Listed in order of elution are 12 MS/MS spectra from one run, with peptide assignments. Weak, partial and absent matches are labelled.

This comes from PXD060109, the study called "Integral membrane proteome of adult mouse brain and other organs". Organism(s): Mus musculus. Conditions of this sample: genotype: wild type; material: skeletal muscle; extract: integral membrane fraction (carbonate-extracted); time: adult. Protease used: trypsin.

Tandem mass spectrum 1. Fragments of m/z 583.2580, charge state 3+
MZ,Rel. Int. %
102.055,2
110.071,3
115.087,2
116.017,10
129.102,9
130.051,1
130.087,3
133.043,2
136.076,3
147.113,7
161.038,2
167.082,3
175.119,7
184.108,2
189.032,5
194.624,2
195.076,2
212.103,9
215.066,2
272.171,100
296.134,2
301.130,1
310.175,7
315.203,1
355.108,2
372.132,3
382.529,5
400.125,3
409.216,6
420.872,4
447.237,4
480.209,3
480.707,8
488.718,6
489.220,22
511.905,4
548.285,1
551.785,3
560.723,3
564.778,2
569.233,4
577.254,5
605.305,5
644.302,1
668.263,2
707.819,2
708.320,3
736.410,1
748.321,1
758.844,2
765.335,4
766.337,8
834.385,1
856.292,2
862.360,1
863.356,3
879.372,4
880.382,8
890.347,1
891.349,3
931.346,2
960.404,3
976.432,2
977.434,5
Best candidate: (+27.99)-GETGDDGRDGVGSEGRR (very weak, 30%); alternatively other (moderate, 70%)
Peak identities: 175.12 is y1, 194.62 is y3^2, 409.22 is y8^2, 511.91 is y15^3, 215.07 is b2, 931.35 is b9, 564.78 is y11-NH3^2, 707.82 is y14-H2O^2, 708.32 is y14-NH3^2, 758.84 is y15-NH3^2, 577.25 is parent-H2O^3, 102.06 is immonium E

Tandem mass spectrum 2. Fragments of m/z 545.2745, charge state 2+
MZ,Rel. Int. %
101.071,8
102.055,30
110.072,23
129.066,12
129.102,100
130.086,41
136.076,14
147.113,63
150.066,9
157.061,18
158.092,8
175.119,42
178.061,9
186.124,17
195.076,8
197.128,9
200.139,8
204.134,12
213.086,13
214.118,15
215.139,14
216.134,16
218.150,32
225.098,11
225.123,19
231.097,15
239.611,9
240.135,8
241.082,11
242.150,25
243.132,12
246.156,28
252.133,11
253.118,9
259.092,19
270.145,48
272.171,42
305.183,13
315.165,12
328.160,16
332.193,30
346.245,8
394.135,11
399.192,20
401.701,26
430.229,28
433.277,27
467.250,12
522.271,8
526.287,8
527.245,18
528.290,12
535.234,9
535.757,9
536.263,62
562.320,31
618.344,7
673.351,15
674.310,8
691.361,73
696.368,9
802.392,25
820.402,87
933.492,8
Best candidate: (+27.99)-QLEEESKAK (strong, 90%)
Elemental formula: C45H76N12O19 | Explained intensity: 60% | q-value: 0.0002
Peak identities: 147.11 is y1, 218.15 is y2, 346.25 is y3, 433.28 is y4, 562.32 is y5, 691.36 is y6, 820.40 is y7, 933.49 is y8, 467.25 is y8^2, 157.06 is b1, 270.15 is b2, 129.10 is y1-H2O, 130.09 is y1-NH3, 200.14 is y2-H2O, 673.35 is y6-H2O, 802.39 is y7-H2O, 401.70 is y7-H2O^2, 252.13 is b2-H2O, 253.12 is b2-NH3, 129.07 is a1, 242.15 is a2, 215.14 is internal-LE-CO, 216.13 is internal-SK, 225.12 is internal-LE-H2O, 231.10 is internal-EE-CO, 241.08 is internal-EE-H2O, 243.13 is internal-LE, 259.09 is internal-EE, 101.07 is immonium Q, 102.06 is immonium E

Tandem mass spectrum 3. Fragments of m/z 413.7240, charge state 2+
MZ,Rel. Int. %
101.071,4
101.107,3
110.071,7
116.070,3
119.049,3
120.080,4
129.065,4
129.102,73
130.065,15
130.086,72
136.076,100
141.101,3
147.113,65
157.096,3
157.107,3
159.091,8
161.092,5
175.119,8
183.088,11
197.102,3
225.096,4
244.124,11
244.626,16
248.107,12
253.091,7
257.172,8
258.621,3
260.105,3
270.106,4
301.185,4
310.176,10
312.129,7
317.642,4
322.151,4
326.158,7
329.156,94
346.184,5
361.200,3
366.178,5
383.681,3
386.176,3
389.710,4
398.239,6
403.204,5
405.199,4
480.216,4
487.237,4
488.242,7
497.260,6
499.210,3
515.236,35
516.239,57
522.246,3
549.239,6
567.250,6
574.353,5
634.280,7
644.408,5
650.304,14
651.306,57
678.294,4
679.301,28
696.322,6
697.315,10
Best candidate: (+27.99)-SHLNSIK (moderate, 75%); alternatively S(+27.99)HLNSIK (very weak, 15%)
Peak identities, taking the likeliest candidate: 147.11 is y1, 574.35 is y5, 253.09 is b2, 366.18 is b3, 480.22 is b4, 567.25 is b5, 129.10 is y1-H2O, 130.09 is y1-NH3, 549.24 is b5-H2O, 225.10 is a2, 101.11 is immonium K, 110.07 is immonium H

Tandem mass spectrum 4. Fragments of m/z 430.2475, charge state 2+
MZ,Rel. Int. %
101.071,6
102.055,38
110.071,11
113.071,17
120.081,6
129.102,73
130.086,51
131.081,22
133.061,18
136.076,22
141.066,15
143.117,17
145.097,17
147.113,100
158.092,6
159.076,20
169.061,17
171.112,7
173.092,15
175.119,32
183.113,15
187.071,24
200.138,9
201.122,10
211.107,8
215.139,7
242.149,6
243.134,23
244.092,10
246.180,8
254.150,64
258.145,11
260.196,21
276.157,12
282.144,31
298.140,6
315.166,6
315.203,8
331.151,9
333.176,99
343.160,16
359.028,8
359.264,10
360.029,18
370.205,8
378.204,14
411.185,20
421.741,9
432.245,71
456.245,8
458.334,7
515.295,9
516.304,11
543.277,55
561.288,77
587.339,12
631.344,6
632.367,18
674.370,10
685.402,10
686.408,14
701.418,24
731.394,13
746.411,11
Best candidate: INDIKEK (strong, 85%); alternatively GTDQVLVK (very weak, 10%)
Elemental formula: C37H66N10O13 | Explained intensity: 27%
Peak identities, taking the likeliest candidate: 147.11 is y1, 276.16 is y2, 632.37 is y5, 746.41 is y6, 343.16 is b3, 456.25 is b4, 129.10 is y1-H2O, 130.09 is y1-NH3, 258.15 is y2-H2O, 211.11 is b2-NH3, 200.14 is a2, 315.17 is a3, 421.74 is parent-NH3^2, 102.06 is immonium E

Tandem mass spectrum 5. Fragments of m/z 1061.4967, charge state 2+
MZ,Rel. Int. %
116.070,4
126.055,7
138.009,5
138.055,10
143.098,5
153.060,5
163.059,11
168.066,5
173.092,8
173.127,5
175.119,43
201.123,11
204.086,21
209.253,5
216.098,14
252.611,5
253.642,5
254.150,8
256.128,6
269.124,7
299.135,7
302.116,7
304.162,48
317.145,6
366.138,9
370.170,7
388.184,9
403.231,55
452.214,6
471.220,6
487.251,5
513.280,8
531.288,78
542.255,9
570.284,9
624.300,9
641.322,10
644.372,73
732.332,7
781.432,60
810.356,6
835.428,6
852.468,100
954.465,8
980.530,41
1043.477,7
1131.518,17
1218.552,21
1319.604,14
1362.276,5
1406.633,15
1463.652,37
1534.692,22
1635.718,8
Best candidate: VTATNTAGSTSC(+47.98)QAHLQVER (strong, 90%)
Elemental formula: C83H140N28O35S | Explained intensity: 79% | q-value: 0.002
Peak identities: 175.12 is y1, 304.16 is y2, 403.23 is y3, 531.29 is y4, 644.37 is y5, 781.43 is y6, 852.47 is y7, 980.53 is y8, 1131.52 is y9, 1218.55 is y10, 1319.60 is y11, 1406.63 is y12, 1463.65 is y13, 732.33 is y13^2, 1534.69 is y14, 201.12 is b2, 487.25 is b5, 513.28 is y4-H2O, 254.15 is b3-H2O, 570.28 is b6-H2O, 641.32 is b7-H2O, 173.13 is a2, 173.09 is internal-TA, 216.10 is internal-TN, 299.14 is internal-TNT-H2O, 317.15 is internal-TNT, 388.18 is internal-TATN

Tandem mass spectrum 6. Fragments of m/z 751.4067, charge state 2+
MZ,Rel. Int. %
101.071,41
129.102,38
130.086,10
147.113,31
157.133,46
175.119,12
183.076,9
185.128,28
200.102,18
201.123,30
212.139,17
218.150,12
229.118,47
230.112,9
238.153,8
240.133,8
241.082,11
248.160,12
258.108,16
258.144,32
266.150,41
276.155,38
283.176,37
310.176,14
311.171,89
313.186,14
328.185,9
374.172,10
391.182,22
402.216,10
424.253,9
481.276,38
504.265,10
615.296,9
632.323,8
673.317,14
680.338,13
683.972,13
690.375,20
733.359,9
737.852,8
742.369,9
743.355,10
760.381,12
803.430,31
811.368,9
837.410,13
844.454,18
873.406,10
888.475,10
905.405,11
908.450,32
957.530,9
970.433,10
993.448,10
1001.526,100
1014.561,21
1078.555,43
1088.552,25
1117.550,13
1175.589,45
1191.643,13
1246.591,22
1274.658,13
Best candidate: KAE(-18.01)IGIAM(+15.99)GSGTAVAK (weak, 60%); alternatively other (weak, 40%)
Peak identities: 147.11 is y1, 218.15 is y2, 690.38 is y8, 837.41 is y9, 908.45 is y10, 1078.56 is y12, 1191.64 is y13, 311.17 is b3, 424.25 is b4, 481.28 is b5, 129.10 is y1-H2O, 130.09 is y1-NH3, 201.12 is y2-NH3, 844.45 is y10-CH4SO, 957.53 is y11-CH4SO, 1014.56 is y12-CH4SO, 283.18 is a3, 230.11 is internal-GTA

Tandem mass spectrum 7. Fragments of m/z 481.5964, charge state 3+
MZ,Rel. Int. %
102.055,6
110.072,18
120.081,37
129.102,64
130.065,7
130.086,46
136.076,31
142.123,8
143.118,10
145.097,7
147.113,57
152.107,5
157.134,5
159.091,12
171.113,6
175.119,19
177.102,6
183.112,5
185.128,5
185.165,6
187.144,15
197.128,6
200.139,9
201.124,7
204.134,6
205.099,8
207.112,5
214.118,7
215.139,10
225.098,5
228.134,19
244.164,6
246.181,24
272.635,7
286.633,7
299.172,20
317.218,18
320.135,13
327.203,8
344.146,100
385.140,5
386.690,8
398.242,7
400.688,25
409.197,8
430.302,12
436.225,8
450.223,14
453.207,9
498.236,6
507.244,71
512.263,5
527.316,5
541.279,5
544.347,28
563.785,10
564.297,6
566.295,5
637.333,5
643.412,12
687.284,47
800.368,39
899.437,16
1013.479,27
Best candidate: (+27.99)-SHRYDLVNLAVK (moderate, 75%); alternatively S(+27.99)HRYDLVNLAVK (very weak, 5%); alternatively other (very weak, 20%)
Peak identities, taking the likeliest candidate: 147.11 is y1, 246.18 is y2, 317.22 is y3, 430.30 is y4, 544.35 is y5, 643.41 is y6, 409.20 is b3, 205.10 is b3^2, 286.63 is b4^2, 687.28 is b5, 344.15 is b5^2, 800.37 is b6, 400.69 is b6^2, 899.44 is b7, 450.22 is b7^2, 1013.48 is b8, 507.24 is b8^2, 563.79 is b9^2, 129.10 is y1-H2O, 130.09 is y1-NH3, 527.32 is y5-NH3, 498.24 is b8-H2O^2, 225.10 is a2, 143.12 is internal-AV-CO, 157.13 is internal-LA-CO, 171.11 is internal-AV, 185.13 is internal-LA, 200.14 is internal-NL-CO, 214.12 is internal-VN, 228.13 is internal-NL, 299.17 is internal-NLA, 327.20 is internal-LVN, 398.24 is internal-VNLA, 110.07 is immonium H, 136.08 is immonium Y

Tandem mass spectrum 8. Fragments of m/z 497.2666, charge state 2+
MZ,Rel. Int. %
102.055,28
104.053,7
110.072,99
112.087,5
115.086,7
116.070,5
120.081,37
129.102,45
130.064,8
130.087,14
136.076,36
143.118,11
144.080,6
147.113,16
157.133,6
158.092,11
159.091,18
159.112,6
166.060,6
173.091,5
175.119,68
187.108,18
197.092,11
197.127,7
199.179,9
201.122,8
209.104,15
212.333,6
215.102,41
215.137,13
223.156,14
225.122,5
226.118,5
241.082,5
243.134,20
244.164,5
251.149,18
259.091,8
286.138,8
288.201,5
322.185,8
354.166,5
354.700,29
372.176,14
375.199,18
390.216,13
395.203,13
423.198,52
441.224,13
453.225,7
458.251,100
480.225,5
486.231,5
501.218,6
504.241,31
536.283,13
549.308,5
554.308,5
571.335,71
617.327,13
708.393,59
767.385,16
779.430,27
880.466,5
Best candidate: (+27.99)-SVAHLPWR (moderate, 80%); alternatively S(+27.99)VAHLPWR (very weak, 5%)
Peak identities, taking the likeliest candidate: 175.12 is y1, 458.25 is y3, 571.34 is y4, 708.39 is y5, 354.70 is y5^2, 779.43 is y6, 390.22 is y6^2, 215.10 is b2, 286.14 is b3, 423.20 is b4, 536.28 is b5, 158.09 is y1-NH3, 441.22 is y3-NH3, 554.31 is y4-NH3, 197.09 is b2-H2O, 187.11 is a2, 395.20 is a4, 209.10 is internal-AH, 223.16 is internal-HL-CO, 251.15 is internal-HL, 322.19 is internal-AHL, 110.07 is immonium H, 112.09 is immonium R-NH3, 159.09 is immonium W

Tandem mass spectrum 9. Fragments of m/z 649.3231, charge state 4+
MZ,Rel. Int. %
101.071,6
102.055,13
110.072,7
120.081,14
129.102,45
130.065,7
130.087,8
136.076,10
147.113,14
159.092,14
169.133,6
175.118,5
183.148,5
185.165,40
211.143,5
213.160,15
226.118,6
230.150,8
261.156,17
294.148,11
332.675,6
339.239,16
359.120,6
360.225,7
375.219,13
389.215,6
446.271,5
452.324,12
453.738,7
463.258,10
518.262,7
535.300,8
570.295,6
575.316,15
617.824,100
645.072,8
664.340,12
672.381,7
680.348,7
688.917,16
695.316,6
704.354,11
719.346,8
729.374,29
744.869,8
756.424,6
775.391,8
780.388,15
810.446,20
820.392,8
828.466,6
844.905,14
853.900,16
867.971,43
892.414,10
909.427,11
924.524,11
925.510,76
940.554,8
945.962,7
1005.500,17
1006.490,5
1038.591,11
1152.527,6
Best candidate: (+27.99)-KIQHELEEAEERADIAESQVNK (very weak, 30%); alternatively (+27.99)-KLQHELEEAEERADIAESQVNK (very weak, 30%); alternatively K(+27.99)IQHELEEAEERADIAESQVNK (very weak, 10%); alternatively other (very weak, 30%)
Peak identities, taking the likeliest candidate: 147.11 is y1, 261.16 is y2, 360.23 is y3, 575.32 is y5, 704.35 is y6, 775.39 is y7, 680.35 is y12^2, 744.87 is y13^2, 780.39 is y14^2, 844.91 is y15^2, 909.43 is y16^2, 535.30 is b4, 664.34 is b5, 332.68 is b5^2, 389.22 is b6^2, 453.74 is b7^2, 518.26 is b8^2, 853.90 is b14^2, 945.96 is b16^2, 130.09 is y1-NH3, 129.10 is a1, 645.07 is parent-NH3^4, 101.07 is immonium Q, 102.06 is immonium E, 110.07 is immonium H

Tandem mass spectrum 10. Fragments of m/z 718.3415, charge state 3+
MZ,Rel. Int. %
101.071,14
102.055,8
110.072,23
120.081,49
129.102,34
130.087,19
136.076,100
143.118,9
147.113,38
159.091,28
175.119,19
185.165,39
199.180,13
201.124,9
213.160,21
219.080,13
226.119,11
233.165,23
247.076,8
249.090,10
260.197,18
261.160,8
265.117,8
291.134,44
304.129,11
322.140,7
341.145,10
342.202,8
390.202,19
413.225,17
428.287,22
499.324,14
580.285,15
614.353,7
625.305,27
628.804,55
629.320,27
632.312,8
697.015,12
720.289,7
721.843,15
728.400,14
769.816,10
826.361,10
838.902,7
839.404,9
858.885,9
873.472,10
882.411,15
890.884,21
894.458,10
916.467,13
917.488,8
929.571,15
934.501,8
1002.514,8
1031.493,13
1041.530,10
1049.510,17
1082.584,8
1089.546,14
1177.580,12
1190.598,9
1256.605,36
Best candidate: (+27.99)-VYVSSFWPQDYKPDTHR (strong, 85%); alternatively other (very weak, 15%)
Elemental formula: C100H137N25O29 | Explained intensity: 49% | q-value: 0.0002
Peak identities: 175.12 is y1, 413.23 is y3, 625.31 is y5, 916.47 is y7, 1031.49 is y8, 580.29 is y9^2, 1256.61 is y10, 628.80 is y10^2, 721.84 is y11^2, 838.90 is y13^2, 882.41 is y14^2, 291.13 is b2, 390.20 is b3, 226.12 is internal-PQ, 304.13 is internal-SSF-H2O, 322.14 is internal-SSF, 341.15 is internal-PQD, 101.07 is immonium Q, 110.07 is immonium H, 120.08 is immonium F, 136.08 is immonium Y, 159.09 is immonium W, 839.40 is y13^2 iso1

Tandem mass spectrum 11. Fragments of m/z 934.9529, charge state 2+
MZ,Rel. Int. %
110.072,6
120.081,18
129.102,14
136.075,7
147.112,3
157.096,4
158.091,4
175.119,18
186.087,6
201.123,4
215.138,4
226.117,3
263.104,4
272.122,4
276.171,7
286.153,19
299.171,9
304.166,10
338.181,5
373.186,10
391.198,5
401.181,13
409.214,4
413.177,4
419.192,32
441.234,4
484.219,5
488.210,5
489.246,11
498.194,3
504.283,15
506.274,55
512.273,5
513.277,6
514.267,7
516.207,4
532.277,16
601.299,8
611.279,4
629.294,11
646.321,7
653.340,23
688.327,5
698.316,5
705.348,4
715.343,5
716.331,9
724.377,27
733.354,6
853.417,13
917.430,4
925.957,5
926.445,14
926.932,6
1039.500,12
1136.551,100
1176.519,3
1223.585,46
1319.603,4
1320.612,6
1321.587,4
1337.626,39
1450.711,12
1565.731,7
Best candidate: (+27.99)-KFDLNSPWEAFPAYR (moderate, 80%); alternatively K(+27.99)FDLNSPWEAFPAYR (very weak, 10%)
Peak identities, taking the likeliest candidate: 175.12 is y1, 338.18 is y2, 506.27 is y4, 653.34 is y5, 724.38 is y6, 853.42 is y7, 1039.50 is y8, 1136.55 is y9, 1223.59 is y10, 1337.63 is y11, 1450.71 is y12, 1565.73 is y13, 157.10 is b1, 304.17 is b2, 419.19 is b3, 532.28 is b4, 646.32 is b5, 733.35 is b6, 158.09 is y1-NH3, 489.25 is y4-NH3, 1320.61 is y11-NH3, 286.15 is b2-H2O, 401.18 is b3-H2O, 514.27 is b4-H2O, 629.29 is b5-NH3, 715.34 is b6-H2O, 716.33 is b6-NH3, 129.10 is a1, 276.17 is a2, 391.20 is a3, 504.28 is a4, 926.45 is parent-NH3^2, 263.10 is internal-FD, 484.22 is internal-PWEA, 120.08 is immonium F, 136.08 is immonium Y

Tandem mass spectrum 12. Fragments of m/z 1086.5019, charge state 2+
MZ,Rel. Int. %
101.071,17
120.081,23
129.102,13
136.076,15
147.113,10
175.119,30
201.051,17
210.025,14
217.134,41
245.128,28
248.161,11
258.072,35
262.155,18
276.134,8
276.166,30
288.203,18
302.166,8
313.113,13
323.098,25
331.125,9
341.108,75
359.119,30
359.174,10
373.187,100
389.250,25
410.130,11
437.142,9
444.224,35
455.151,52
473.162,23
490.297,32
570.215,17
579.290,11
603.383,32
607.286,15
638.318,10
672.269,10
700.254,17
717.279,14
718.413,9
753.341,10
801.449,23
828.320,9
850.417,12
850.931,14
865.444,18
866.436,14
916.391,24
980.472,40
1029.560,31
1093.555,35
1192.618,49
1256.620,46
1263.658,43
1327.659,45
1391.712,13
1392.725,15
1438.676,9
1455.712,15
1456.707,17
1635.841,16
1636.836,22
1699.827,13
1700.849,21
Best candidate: (+27.99)-GDGTNPFQAYLDM(+15.99)DLTLTR (strong, 90%)
Elemental formula: C93H142N24O34S | Explained intensity: 82% | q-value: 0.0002
Peak identities: 175.12 is y1, 276.17 is y2, 389.25 is y3, 490.30 is y4, 603.38 is y5, 718.41 is y6, 865.44 is y7, 980.47 is y8, 1093.56 is y9, 1256.62 is y10, 1327.66 is y11, 1455.71 is y12, 1699.83 is y14, 850.42 is y14^2, 201.05 is b2, 258.07 is b3, 359.12 is b4, 473.16 is b5, 570.22 is b6, 717.28 is b7, 801.45 is y7-CH4SO, 1029.56 is y9-CH4SO, 1192.62 is y10-CH4SO, 1263.66 is y11-CH4SO, 1391.71 is y12-CH4SO, 1438.68 is y12-NH3, 1635.84 is y14-CH4SO, 341.11 is b4-H2O, 455.15 is b5-H2O, 700.25 is b7-NH3, 828.32 is b8-NH3, 331.13 is a4, 217.13 is internal-PF-CO, 245.13 is internal-PF, 276.13 is internal-FQ, 359.17 is internal-NPF, 373.19 is internal-PFQ, 444.22 is internal-PFQA, 607.29 is internal-PFQAY, 101.07 is immonium Q, 120.08 is immonium F, 136.08 is immonium Y, 1392.73 is y12-CH4SO iso1, 1456.71 is y12 iso1, 1636.84 is y14-CH4SO iso1